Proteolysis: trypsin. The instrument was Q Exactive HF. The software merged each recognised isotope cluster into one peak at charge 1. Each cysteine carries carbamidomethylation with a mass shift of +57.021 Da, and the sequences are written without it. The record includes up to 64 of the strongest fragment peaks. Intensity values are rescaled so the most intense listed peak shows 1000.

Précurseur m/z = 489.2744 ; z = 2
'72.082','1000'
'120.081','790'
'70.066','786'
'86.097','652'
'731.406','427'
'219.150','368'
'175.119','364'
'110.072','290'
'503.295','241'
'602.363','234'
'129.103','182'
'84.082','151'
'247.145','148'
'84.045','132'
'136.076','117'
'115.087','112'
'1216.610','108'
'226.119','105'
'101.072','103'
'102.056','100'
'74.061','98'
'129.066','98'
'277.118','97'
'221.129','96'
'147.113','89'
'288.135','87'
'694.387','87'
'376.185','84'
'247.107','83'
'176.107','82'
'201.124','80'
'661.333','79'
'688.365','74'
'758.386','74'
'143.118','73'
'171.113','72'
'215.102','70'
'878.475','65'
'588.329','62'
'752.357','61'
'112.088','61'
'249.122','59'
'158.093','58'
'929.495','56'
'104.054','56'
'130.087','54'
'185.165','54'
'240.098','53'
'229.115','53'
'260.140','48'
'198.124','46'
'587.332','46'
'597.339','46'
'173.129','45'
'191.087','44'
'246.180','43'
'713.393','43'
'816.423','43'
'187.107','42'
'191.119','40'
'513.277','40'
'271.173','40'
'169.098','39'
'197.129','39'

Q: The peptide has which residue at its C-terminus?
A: Arginine, R.

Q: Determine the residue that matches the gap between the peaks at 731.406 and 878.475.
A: gap=147.069; residue=phenylalanine (F); residue mass=147.068

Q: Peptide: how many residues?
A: 9 residues.

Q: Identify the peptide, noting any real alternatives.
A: VFEVSAVAR
ID confidence: 99%

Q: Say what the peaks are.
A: {"V immonium": 72.08, "E-18 immonium": 84.05, "E immonium": 102.06, "R-17 immonium": 112.09, "F immonium": 120.08, "internal-AV-28": 143.12, "y1-17": 158.09, "internal-VS-18": 169.10, "internal-AV": 171.11, "y1": 175.12, "internal-VS": 187.11, "a2": 219.15, "b2": 247.15, "internal-FE-28": 249.12, "internal-FE": 277.12, "b3": 376.19, "y5": 503.30, "y6": 602.36, "y7-18": 713.39, "y7": 731.41, "y8": 878.48}

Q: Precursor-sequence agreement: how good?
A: The calculated m/z comes out at 489.2744, for an error of +0.1 ppm.

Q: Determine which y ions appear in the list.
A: y1, y5, y6, y7 and y8.